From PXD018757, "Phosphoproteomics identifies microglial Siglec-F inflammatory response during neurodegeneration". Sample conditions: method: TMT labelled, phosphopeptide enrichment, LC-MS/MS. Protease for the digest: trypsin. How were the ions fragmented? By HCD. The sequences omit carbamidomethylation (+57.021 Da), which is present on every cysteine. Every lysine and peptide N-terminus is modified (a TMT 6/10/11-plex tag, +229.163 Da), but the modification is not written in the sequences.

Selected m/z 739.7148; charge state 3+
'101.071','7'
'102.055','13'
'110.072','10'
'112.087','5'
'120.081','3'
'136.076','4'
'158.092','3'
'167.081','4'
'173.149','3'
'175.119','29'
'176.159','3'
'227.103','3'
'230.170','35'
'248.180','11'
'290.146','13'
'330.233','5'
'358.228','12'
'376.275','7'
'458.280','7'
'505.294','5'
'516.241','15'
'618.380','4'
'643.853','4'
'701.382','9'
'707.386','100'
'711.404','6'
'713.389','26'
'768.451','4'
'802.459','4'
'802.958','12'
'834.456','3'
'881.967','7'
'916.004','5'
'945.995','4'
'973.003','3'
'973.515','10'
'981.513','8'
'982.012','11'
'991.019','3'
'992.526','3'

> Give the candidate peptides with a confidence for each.
QFLSETEKLS(+79.97)PEDR, probability 0.98

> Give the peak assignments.
immonium Q at 101.071 | immonium E at 102.055 | immonium R-NH3 at 112.087 | immonium F at 120.081 | y1-NH3 at 158.092 | y1 at 175.119 | whole tag at 230.170 | y2 at 290.146 | a1 at 330.233 | b1 at 358.228 | b2 at 505.294 | y4 at 516.241 | b3 at 618.380 | b8^2 at 711.404 | b10-H3PO4^2 at 802.459 | b5 at 834.456

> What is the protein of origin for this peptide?
Ubiquitin carboxyl-terminal hydrolase isozyme L1 (Uchl1, Q9R0P9), residues 116 to 129.

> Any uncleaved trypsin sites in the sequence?
1 skipped, after K8.

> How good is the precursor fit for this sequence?
The m/z should be 739.7117 in theory, so the error is +4.2 ppm.

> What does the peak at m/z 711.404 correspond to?
The peak at m/z 711.404 belongs to b8^2, i.e. the first 8 residues (QFLSETEK), charge 2+.